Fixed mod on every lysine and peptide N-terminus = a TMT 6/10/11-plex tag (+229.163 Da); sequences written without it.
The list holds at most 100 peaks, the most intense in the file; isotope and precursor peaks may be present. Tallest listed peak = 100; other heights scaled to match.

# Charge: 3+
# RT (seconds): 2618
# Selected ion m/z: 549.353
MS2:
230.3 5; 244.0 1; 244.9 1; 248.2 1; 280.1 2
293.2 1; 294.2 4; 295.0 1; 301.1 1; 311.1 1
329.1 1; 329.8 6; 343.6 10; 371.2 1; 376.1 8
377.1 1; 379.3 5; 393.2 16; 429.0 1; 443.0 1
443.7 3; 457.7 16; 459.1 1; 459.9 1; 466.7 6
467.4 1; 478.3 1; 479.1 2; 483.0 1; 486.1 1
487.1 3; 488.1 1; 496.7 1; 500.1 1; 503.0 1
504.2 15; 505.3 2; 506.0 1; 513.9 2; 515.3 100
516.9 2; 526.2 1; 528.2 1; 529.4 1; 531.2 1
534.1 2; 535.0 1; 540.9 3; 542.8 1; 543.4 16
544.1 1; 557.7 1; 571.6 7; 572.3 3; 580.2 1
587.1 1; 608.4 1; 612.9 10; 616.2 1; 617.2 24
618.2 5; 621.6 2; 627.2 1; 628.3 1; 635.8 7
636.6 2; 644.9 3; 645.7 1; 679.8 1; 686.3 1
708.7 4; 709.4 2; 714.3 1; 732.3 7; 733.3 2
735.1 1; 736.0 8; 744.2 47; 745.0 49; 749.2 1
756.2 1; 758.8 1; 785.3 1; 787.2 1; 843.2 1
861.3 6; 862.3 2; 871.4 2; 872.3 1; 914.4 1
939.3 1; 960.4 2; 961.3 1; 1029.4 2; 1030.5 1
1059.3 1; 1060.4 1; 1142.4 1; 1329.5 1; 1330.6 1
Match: KVVELNEK
Confidence in the match: 0.98
Modified residues: only the fixed ones
Chemical formula: C66[13C]12H135N14[15N]3O20
Theoretical neutral mass: 1645.0383 Da
Intensity explained: 23%
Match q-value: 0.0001
Organism: Homo sapiens
Precursor neutral mass: 1645.037 Da
Order taken from the database: L5-N6
Interpreted peaks:
y1: 376.1
y4: 732.3
y5: 861.3
y6: 960.4
b1^2: 294.2
b2^2: 343.6
b3^2: 393.2
b4^2: 457.7
b6^2: 571.6
b7^2: 635.8
y2-H2O: 487.1
prec-H2O^3: 543.4
y1 iso1: 377.1
y2-H2O iso1: 488.1
y4 iso1: 733.3
y5 iso1: 862.3
y6 iso1: 961.3

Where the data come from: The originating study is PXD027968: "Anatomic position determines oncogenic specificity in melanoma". Sample species: Homo sapiens. Protease for the digest: trypsin. Fragmentation: CID; instrument: Orbitrap Fusion Lumos. Expect fragment mass errors of up to 0.5 m/z.